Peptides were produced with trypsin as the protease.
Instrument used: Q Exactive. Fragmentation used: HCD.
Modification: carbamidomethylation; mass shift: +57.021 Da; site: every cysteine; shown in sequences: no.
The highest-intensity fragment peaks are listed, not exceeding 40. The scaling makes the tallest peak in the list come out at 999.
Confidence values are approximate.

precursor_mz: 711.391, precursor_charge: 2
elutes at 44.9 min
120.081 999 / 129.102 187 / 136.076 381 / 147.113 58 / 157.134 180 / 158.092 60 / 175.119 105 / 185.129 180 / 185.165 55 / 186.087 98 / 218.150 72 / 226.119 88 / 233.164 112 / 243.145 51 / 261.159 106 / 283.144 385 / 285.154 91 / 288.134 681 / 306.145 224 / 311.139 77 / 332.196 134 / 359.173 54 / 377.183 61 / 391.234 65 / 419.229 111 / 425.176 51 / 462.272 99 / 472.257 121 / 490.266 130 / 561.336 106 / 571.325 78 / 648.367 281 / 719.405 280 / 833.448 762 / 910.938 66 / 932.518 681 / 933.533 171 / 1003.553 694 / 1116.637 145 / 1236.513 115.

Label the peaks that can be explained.
imm F: 120.08
int. LA-28: 157.13
y1-17: 158.09
y1: 175.12
int. LA: 185.13
int. NA: 186.09
int. FL-28: 233.16
int. FL: 261.16
int. AVN: 285.15
b3-18: 288.13
b3: 306.15
int. FLA: 332.20
a4: 391.23
b4: 419.23
a5: 462.27
b5-18: 472.26
b5: 490.27
y5: 561.34
b6-18: 571.33
y6: 648.37
y7: 719.41
y8: 833.45
y9: 932.52
y10: 1003.55
y11: 1116.64

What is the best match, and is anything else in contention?
GTFLAVNASTTALR 99%

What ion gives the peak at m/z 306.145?
The identity of the m/z 306.145 peak is b3: the first 3 residues (GTF), charge 1+.

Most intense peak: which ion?
m/z 120.081 is labelled imm F, which refers to the immonium ion of phenylalanine.